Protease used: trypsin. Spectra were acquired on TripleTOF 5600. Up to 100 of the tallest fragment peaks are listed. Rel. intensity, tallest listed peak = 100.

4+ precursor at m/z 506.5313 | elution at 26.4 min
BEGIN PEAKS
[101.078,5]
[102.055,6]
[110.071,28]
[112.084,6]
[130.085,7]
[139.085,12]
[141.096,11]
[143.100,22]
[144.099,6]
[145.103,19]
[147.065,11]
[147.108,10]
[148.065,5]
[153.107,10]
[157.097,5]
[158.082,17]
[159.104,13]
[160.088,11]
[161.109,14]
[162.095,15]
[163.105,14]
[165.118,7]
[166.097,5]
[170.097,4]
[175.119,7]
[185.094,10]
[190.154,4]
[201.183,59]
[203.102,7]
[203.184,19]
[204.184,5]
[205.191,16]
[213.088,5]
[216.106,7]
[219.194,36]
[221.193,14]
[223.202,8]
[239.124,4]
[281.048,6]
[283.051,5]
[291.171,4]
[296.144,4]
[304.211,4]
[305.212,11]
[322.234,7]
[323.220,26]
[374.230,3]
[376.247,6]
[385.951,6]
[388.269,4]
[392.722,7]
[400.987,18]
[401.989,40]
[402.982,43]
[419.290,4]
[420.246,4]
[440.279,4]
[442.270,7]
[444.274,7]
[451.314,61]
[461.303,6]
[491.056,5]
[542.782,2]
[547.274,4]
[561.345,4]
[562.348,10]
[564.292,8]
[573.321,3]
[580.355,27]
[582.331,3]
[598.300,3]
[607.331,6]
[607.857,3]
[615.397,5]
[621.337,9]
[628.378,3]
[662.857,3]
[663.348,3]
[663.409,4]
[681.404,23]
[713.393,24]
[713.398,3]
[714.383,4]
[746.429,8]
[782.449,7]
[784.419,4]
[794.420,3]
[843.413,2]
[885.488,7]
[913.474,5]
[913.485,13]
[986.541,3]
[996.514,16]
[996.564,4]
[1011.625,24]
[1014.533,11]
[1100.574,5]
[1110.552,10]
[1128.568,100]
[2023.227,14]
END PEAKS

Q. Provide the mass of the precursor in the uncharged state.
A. Applying (m/z − 1.00728) × 4 yields 2022.096 Da.

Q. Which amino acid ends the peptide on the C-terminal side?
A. Lysine, written K.

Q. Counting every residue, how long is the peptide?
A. It contains 12 residues.

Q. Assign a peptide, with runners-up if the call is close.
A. [+304.2054]-RHDAETNITTEK[+304.2054]
Match probability: 99%

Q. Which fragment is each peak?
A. 451.31 y1+ | 580.36 y2+ | 681.40 y3+ | 782.45 y4+ | 713.40 b3+ | 392.72 b4++ | 913.47 b5+ | 1014.53 b6+ | 1128.57 b7+ | 621.34 b8++ | 562.35 y2-H2O+ | 663.41 y3-H2O+ | 996.51 b6-H2O+ | 1110.55 b7-H2O+ | 662.86 b9-H2O++ | 663.35 b9-NH3++ | 1100.57 a7+ | 102.06 E immonium | 110.07 H immonium | 305.21 whole tag